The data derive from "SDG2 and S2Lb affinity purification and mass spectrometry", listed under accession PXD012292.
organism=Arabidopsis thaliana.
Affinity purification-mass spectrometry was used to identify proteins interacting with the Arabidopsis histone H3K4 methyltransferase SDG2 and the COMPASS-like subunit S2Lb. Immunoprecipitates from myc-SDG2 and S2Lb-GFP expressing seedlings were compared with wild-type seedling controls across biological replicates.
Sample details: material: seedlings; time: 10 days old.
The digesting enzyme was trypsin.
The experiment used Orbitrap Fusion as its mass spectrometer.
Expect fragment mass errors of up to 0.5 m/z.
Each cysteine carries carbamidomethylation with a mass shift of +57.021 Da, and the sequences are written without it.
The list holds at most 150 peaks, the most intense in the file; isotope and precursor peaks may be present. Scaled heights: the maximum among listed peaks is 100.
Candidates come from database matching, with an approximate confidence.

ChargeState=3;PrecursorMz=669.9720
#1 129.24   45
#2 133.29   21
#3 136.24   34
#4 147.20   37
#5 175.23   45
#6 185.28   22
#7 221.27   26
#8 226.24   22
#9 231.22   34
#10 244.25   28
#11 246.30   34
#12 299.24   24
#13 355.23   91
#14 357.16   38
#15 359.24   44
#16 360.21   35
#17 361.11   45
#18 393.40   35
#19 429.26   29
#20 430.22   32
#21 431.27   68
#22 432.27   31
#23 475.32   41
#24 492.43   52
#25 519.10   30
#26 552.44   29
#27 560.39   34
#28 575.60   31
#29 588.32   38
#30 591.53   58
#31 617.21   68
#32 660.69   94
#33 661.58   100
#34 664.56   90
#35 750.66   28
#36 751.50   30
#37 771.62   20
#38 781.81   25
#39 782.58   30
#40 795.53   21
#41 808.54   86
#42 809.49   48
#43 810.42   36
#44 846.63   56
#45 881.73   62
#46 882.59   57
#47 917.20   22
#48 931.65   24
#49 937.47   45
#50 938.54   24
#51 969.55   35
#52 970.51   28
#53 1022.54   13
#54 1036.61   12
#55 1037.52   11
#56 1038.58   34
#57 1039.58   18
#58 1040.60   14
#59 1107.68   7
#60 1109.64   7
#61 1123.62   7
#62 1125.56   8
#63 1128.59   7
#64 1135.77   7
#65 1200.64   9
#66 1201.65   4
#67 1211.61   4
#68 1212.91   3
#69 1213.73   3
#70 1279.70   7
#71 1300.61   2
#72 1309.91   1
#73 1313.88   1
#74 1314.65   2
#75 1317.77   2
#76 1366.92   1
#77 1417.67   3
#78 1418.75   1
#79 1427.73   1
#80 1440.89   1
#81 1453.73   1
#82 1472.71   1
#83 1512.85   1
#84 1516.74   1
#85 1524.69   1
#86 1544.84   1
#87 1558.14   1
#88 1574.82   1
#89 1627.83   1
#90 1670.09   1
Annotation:
* 175.23 = y1
* 185.28 = b2-H2O
* 246.30 = y2
* 393.40 = y3
* 492.43 = y4
* 591.53 = y5
* 751.50 = y6
* 782.58 = a7
* 808.54 = y7
* 809.49 = y7 13C
* 937.47 = y8
* 938.54 = y8 13C
* 1038.58 = y9
* 1039.58 = y9 13C
* 1200.64 = b10
* 1201.65 = b10 13C
* 1417.67 = b12
* 1418.75 = b12 13C
* 1427.73 = y12
* 1516.74 = b13
Candidate peptides: {"TTHQIDNCTEGCVVFAR": "99%"}
Modified residues: only the fixed ones
Calculated mass: 2006.8938 Da
Matched intensity: 25%
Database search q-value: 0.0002
Residues the ladder does not order: T1-I5, D6-C8